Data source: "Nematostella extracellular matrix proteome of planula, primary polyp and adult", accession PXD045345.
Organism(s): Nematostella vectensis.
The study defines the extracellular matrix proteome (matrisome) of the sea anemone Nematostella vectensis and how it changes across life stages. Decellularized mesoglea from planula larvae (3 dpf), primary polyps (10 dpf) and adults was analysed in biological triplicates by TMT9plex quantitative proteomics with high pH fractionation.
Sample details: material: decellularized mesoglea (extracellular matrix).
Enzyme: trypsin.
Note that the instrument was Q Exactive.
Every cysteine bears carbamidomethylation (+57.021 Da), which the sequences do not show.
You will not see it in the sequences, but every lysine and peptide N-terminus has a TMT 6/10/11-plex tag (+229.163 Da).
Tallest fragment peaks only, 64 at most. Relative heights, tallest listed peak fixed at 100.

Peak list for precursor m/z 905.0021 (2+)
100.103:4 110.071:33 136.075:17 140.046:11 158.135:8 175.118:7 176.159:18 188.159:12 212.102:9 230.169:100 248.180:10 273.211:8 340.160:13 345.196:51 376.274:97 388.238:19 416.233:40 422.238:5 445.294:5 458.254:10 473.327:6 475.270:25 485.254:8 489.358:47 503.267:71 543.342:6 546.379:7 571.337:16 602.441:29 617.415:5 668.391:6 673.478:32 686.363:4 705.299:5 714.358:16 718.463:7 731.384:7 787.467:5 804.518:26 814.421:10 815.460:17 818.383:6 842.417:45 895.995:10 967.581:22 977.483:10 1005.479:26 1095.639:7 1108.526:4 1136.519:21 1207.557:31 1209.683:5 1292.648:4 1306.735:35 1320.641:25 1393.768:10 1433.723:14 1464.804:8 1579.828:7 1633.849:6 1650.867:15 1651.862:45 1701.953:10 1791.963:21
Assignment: DASPNQYMALIK (99%)
PTMs: only the fixed ones | Elemental formula: C75[13C]8H135N17[15N]2O23S | From protein: BRCA1-associated protein (NEMVEDRAFT_v1g136840, A7SXK5) | Residues: 74-85 | Observed mass: 1807.990 Da | Residues whose order the peaks leave open: none
Annotated peaks:
immonium Y	136.075
int PN	212.102
intact tag	230.169
int PNQ	340.160
b(1)	345.196
y(1)	376.274
a(2)	388.238
b(2)	416.233
a(3)	475.270
b(3)-H2O	485.254
y(2)	489.358
b(3)	503.267
y(3)	602.441
y(4)	673.478
a(5)	686.363
int PNQYMA	705.299
b(5)	714.358
y(5)	804.518
a(6)	814.421
b(6)	842.417
precursor-H2O++	895.995
y(6)	967.581
a(7)	977.483
b(7)	1005.479
y(7)	1095.639
a(8)	1108.526
b(8)	1136.519
b(9)	1207.557
y(8)	1209.683
a(10)	1292.648
y(9)	1306.735
b(10)	1320.641
y(10)	1393.768
b(11)	1433.723
y(11)	1464.804